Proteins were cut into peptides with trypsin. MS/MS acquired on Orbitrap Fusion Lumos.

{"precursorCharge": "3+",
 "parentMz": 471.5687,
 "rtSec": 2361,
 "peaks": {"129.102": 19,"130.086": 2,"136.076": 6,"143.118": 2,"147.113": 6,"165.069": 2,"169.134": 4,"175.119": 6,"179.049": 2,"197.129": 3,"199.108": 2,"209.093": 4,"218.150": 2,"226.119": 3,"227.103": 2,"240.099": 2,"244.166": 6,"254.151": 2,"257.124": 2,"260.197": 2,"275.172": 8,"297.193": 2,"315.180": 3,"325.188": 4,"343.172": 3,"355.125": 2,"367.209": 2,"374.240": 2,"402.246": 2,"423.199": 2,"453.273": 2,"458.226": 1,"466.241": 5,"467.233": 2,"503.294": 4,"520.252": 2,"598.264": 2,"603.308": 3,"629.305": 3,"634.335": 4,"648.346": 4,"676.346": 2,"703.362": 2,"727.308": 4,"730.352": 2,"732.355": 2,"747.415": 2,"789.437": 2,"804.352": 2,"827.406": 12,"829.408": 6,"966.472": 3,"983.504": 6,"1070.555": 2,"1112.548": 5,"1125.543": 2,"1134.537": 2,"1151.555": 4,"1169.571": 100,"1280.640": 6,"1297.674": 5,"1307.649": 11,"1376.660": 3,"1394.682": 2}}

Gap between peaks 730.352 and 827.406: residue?
Delta = 97.054; match: proline (P) (residue mass 97.053).

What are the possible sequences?
- DKGERPTYSFGR, 0.99

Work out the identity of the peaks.
ion	m/z
y1+	175.119
y4+	466.241
y5+	629.305
y6+	730.352
y7+	827.406
y8+	983.504
y9+	1112.548
y10+	1169.571
y11+	1297.674
y8-NH3+	966.472
y10-H2O+	1151.555
y11-NH3+	1280.640
b2-H2O+	226.119
b2-NH3+	227.103
internal PT	199.108
internal GER	343.172
imm(Y)	136.076

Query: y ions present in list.
y1, y4, y5, y6, y7, y8, y9, y10 and y11.

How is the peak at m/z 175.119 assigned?
Identity of m/z 175.119: y1+ - the last residue (R), charge 1+.

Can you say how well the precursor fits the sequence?
The computed m/z is 471.5688; the error is therefore -0.1 ppm.

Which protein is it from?
Outer dense fiber protein 3 (g.8452, A0A1B6FKW1, Cuerna arida), residues 203 to 214.